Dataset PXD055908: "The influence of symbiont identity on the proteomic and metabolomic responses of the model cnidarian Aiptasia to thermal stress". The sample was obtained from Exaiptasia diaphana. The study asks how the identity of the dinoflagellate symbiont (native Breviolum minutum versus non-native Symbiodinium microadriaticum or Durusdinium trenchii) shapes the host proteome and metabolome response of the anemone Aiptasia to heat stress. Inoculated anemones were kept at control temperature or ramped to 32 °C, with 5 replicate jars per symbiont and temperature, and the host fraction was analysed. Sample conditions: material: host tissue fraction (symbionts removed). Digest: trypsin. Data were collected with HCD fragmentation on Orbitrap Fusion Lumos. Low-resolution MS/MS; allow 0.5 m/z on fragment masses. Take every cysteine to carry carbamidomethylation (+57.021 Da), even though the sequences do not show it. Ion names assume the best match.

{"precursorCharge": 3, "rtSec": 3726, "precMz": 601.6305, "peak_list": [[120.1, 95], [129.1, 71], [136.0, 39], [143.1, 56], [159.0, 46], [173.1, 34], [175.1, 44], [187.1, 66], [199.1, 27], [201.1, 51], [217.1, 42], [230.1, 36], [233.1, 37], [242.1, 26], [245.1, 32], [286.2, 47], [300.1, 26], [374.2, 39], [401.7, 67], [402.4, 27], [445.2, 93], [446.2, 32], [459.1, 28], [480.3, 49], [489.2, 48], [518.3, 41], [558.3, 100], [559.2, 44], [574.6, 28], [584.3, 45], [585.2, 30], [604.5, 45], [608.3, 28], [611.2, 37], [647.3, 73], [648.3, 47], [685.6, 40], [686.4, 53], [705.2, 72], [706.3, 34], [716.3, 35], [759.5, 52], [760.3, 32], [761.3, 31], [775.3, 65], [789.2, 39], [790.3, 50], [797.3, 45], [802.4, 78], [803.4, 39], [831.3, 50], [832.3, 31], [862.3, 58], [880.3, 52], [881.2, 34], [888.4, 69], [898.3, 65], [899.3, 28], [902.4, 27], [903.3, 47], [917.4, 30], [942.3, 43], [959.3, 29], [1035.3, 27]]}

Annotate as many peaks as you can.
175.1 (y1); 374.2 (y4); 489.2 (y5); 716.3 (y7); 831.3 (y8); 959.3 (y9); 480.3 (y9^2+); 604.5 (y11^2+); 759.5 (y13^2+); 187.1 (b2); 286.2 (b3); 159.0 (a2); 120.1 (Imm-F); 136.0 (Imm-Y); 832.3 (y8 isotope)

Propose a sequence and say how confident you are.
GEVFYTFKDNLDAAGR, firm, 99%